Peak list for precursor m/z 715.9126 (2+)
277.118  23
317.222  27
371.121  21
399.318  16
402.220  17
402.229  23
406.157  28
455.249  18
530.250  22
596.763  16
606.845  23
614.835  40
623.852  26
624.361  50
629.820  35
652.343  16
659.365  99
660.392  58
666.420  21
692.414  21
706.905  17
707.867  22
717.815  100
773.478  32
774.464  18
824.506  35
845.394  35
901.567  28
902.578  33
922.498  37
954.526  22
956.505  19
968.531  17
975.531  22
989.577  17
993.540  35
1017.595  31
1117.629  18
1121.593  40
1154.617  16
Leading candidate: LAETDKITLEVAK (99%)
Modifications: none; Chemical formula: C63H111N15O22; Precursor error: +5.5 ppm; Share of listed intensity explained: 32%; Bonds covered: 7 of 12; Source protein: V-type proton ATPase catalytic subunit A (ATP6V1A, P38606); Position in protein: 501-513; Taxon: Homo sapiens; Observed mass: 1429.811 Da
Peak annotations: 317.222 y3; 530.250 b5; 614.835 y11-H2O++; 623.852 y11++; 659.365 y12++; 660.392 y6; 706.905 parent-H2O++; 773.478 y7; 901.567 y8; 968.531 b9-NH3; 1117.629 y10

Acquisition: Species sampled: Homo sapiens. Recorded for this sample: material: cerebral cortex; clinical group: Alzheimer disease; extract: sarkosyl-insoluble fraction. Protease for the digest: trypsin. The instrument in this experiment was timsTOF Pro.